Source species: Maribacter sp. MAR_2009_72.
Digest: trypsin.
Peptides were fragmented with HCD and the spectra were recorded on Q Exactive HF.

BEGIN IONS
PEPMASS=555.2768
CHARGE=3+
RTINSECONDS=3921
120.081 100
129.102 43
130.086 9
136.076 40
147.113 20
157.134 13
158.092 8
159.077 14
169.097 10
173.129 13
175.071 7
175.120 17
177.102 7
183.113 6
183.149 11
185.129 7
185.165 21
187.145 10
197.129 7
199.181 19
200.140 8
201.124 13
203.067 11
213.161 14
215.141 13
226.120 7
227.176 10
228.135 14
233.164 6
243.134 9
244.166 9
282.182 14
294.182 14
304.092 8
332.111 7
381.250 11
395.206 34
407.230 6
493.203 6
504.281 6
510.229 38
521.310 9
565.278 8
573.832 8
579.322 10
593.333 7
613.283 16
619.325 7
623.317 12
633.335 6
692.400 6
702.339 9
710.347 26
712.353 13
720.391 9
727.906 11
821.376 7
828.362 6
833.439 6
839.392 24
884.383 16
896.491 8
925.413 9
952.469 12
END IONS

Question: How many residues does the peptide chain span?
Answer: 15 residues.

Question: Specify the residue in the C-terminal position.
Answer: Arginine, written R.

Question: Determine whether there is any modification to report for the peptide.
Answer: The answer is yes: deamidation on N12.

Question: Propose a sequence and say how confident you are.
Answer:
- SDEPALVIESLN(+0.98)GYR (0.99)

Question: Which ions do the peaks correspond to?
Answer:
- 175.120: y1
- 395.206: y3
- 510.229: y4
- 623.317: y5
- 710.347: y6
- 839.392: y7
- 952.469: y8
- 203.067: b2
- 332.111: b3
- 613.283: b6
- 712.353: b7
- 158.092: y1-NH3
- 493.203: y4-NH3
- 821.376: y7-H2O
- 175.071: a2
- 282.182: internal-PAL
- 381.250: internal-PALV
- 136.076: imm. Y

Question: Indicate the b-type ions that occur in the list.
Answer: b2, b3, b6 and b7.

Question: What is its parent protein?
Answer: 3-methyl-2-oxobutanoate dehydrogenase (2-methylpropanoyl-transferring) (SAMN05192540_2772, A0A1H4R5Z4, Maribacter dokdonensis), residues 628 to 642; the same sequence is also encoded elsewhere (other genes: 1).

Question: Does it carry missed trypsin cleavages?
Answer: No missed cleavages.

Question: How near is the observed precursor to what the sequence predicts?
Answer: The error is -0.9 ppm, given a calculated m/z of 555.2773.